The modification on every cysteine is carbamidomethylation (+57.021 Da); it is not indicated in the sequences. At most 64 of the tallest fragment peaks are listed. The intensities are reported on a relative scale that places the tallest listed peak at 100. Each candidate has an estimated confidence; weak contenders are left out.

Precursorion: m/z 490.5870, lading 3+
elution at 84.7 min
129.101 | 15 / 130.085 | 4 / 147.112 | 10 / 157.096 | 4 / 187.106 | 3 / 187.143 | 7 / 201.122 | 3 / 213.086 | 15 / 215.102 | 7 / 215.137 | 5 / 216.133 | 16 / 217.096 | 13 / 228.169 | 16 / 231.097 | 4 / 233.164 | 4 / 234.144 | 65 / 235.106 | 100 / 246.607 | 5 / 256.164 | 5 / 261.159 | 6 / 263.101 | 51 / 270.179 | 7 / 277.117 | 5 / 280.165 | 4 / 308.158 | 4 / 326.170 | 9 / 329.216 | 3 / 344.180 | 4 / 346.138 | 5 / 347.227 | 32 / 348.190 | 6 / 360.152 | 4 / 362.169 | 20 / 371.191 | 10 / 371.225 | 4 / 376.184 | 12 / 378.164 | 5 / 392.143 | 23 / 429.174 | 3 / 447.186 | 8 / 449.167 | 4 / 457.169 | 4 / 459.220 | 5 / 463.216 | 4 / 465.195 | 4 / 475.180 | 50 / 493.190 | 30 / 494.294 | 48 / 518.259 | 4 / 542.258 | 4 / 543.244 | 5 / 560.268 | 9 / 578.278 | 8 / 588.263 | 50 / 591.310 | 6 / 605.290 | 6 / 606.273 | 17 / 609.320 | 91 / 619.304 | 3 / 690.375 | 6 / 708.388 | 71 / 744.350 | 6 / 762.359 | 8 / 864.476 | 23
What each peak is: 235.11 a2+, 609.32 y5+, 708.39 y6+, 234.14 y2+, 263.10 b2+, 475.18 b4-H2O+, 588.26 b5-H2O+, 494.29 y4+, 347.23 y3+, 493.19 b4+, 864.48 y7+, 392.14 b3+, 362.17 internal VDF, 606.27 b5+, 216.13 y2-H2O+, 228.17 internal K[+27.9949]V-CO, 129.10 y1-H2O+, 213.09 internal ET-H2O, 376.18 internal DFL, 371.19 internal K[+27.9949]VD, 147.11 y1+, 326.17 internal ETL-H2O, 762.36 b6+, 578.28 a5+, 215.10 internal VD, 187.14 internal TL-CO, 270.18 internal LK[+27.9949], 348.19 internal FLS, 690.38 y6-H2O+, 591.31 y5-H2O+, 261.16 internal FL, 744.35 b6-H2O+, 256.16 internal K[+27.9949]V, 277.12 internal FE, 378.16 internal FET, 215.14 internal TL, 231.10 internal ET, 360.15 internal FET-H2O, 130.09 y1-NH3+, 233.16 internal FL-CO, 463.22 internal DFLS, 518.26 internal K[+27.9949]VDF, 465.20 a4+, 344.18 internal ETL, 371.23 internal TLK[+27.9949], 187.11 internal VD-CO, 201.12 internal LS, 329.22 y3-H2O+
Matches:
* DFETLK[+27.9949]VDFLSK - fairly confident
Mods: formylation on K6
Molecular formula: C68H104N14O22
Monoisotopic mass: 1468.7450 Da
Precursor error: -3.9 ppm
Explained intensity: 91%
Bond coverage: 10 of 11
Taxon: Schistosoma japonicum
Measured neutral mass: 1468.739 Da
Residues the ladder does not order: D1-F2

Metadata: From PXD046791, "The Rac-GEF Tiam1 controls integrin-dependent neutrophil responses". Sample: Mus musculus. The study asks how the Rac-GEF Tiam1 controls neutrophil adhesion, migration and effector responses. Proteins binding nucleotide-free GST-Rac1-G15A were pulled down from fMLP-stimulated wild type and Tiam1 knockout mouse neutrophils and identified by mass spectrometry. Sample details: material: neutrophils; treatment: fMLP; bait GST-Rac1-G15A; extract: GST-Rac1-G15A pull-down, high-pH reversed-phase fractions. Peptides were generated by digestion with trypsin. The fragmentation method was HCD, and the measurements were made on Orbitrap Fusion Lumos.